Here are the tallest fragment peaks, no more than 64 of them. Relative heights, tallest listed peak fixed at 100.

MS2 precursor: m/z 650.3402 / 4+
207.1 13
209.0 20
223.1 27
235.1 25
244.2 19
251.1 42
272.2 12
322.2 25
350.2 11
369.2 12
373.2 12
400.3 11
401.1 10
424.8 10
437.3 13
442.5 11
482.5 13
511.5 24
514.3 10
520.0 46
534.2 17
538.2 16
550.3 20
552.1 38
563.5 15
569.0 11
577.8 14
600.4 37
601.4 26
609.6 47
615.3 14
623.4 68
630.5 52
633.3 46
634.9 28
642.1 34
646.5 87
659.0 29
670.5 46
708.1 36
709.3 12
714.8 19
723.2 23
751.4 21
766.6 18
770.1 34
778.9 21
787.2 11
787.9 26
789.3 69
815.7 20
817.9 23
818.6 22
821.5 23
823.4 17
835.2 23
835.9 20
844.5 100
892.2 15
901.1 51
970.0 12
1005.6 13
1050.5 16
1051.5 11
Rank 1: M(ox)SGWLAHILEQYDNNRLIRPR (prob. 0.99)
Modified residues: oxidation on M1
Formula: C114H180N36O32S
Theoretical neutral mass: 2597.3285 Da
Precursor error: +1.2 ppm
Intensity explained: 19%
Cleavages seen: 10 of 20
From protein: Citrate synthase 2 (citZ, P39120)
Position in protein: 334-354
Taxon: Bacillus subtilis
Precursor neutral mass: 2597.332 Da
Order taken from the database: L5-H7, Y12-D13, N14-R19, P20-R21
Fragment ions:
ion	m/z
a2	207.1
b2	235.1
y2	272.2
b7++	400.3
y11+++	482.5
y8++	520.0
b11++	642.1
y10++	659.0
y17+++	708.1
y11++ or b12++	723.2
y18+++	770.1
y12++	787.9
y20+++	817.9

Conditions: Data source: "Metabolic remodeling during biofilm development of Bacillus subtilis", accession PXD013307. The sample was prepared from Bacillus subtilis subsp. subtilis NCIB 3610 = ATCC 6051 = DSM 10. Sample conditions: strain: NCIB 3610; material: pellicle biofilm cells; time: 32 h. Enzyme used for proteolysis: trypsin. The method of fragmentation was HCD. The fragment scans are low resolution (about ±0.5 m/z).